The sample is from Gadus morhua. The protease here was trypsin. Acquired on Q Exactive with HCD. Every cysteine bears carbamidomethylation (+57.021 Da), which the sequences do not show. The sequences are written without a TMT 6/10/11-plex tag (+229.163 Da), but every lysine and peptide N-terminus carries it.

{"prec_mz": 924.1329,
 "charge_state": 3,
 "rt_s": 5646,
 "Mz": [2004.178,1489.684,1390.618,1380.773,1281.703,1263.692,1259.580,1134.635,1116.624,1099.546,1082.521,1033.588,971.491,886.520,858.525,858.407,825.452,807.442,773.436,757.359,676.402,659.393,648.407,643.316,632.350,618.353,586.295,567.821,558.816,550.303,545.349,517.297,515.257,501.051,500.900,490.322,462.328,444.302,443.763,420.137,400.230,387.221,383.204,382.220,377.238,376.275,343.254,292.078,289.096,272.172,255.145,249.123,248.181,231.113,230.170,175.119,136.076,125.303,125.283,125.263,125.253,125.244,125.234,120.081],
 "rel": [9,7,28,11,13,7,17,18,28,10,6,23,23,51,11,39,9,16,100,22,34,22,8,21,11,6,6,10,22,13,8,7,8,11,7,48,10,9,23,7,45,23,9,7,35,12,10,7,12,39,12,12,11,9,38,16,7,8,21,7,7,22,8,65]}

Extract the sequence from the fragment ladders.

Since the precursor at m/z 924.1329 has charge 3+, its neutral mass is 2769.377 Da.

y series from the C-terminal end, starting value H2O + H+ (19.018):
y1 175.119: +156.101 = R
y2 272.172: +97.053 = P
y3 400.230: +128.058 = Q
y4 515.257: +115.027 = D
y5 586.295: +71.038 = A
y6 643.316: +57.021 = G
y7 757.359: +114.043 = N
y8 858.407: +101.048 = T
y9 971.491: +113.084 = L/I
y10 1099.546: +128.055 = Q
y11 1259.580: +160.034 = C(+57.02)
y12 1390.618: +131.038 = M
y13 1489.684: +99.066 = V
Spacing between the final y ion and MH+: 1280.70 = a stretch of undetermined residues

Beginning at a proton (1.007), read the b ions from the N-terminus:
b1 343.254: +342.247 = L/I with the terminal +229.16
b2 444.302: +101.048 = T
b3 545.349: +101.047 = T
b4 659.393: +114.044 = N
b5 773.436: +114.043 = N
b6 886.520: +113.084 = L/I
b7 1033.588: +147.068 = F
b8 1134.635: +101.047 = T
b9 1281.703: +147.068 = F
b10 1380.773: +99.070 = V

ITTNNLFTFVMCQLTNGADQPR is the matched peptide, and its calculated mass is 2769.378 Da. Telling L from I takes more than these masses.

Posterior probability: 0.99
Annotation: 120.081 [immonium F], 175.119 [y(1)], 230.170 [intact tag], 231.113 [int. FT-H2O], 249.123 [int. FT], 255.145 [y(2)-NH3], 272.172 [y(2)], 289.096 [int. CQ], 292.078 [int. MC], 343.254 [b(1)], 382.220 [y(3)-H2O], 383.204 [y(3)-NH3], 400.230 [y(3)], 420.137 [int. MCQ], 444.302 [b(2)], 515.257 [y(4)], 545.349 [b(3)], 586.295 [y(5)], 643.316 [y(6)], 659.393 [b(4)], 757.359 [y(7)], 773.436 [b(5)], 858.407 [y(8)], 858.525 [a(6)], 886.520 [b(6)], 971.491 [y(9)], 1033.588 [b(7)], 1082.521 [y(10)-NH3], 1099.546 [y(10)], 1116.624 [b(8)-H2O], 1134.635 [b(8)], 1259.580 [y(11)], 1263.692 [b(9)-H2O], 1281.703 [b(9)], 1380.773 [b(10)], 1390.618 [y(12)], 1489.684 [y(13)]